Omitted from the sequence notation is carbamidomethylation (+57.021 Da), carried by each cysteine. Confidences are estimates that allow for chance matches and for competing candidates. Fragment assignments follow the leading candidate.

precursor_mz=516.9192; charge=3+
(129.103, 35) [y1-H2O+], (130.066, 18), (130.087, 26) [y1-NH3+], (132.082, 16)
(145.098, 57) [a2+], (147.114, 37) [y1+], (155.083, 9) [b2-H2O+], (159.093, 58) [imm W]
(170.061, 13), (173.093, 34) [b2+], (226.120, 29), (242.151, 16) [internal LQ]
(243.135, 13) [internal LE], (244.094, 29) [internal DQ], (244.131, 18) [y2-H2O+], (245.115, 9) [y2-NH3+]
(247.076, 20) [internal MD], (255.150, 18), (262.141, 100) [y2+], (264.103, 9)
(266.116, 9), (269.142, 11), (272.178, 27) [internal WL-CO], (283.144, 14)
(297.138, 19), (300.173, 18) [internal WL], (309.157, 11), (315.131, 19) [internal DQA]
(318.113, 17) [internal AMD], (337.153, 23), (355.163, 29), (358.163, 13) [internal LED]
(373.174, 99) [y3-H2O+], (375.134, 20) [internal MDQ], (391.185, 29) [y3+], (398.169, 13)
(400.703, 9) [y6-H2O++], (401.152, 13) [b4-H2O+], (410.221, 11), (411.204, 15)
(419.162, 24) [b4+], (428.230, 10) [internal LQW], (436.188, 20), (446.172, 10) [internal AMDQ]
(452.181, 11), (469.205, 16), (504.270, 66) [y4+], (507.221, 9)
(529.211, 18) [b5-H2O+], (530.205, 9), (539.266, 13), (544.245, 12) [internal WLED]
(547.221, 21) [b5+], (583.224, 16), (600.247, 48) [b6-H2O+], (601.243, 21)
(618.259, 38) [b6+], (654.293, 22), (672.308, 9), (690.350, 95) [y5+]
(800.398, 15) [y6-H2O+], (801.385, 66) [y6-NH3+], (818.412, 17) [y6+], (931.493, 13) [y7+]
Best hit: TAMDQALQWLEDK - 0.99
Precursor error: +4.4 ppm | Share of listed intensity explained: 74% | Observed mass: 1547.736 Da | Order not shown by the fragments: T1-A2, M3-D4

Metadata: Origin (species): Homo sapiens. The digesting enzyme was trypsin. Ions fragmented via HCD.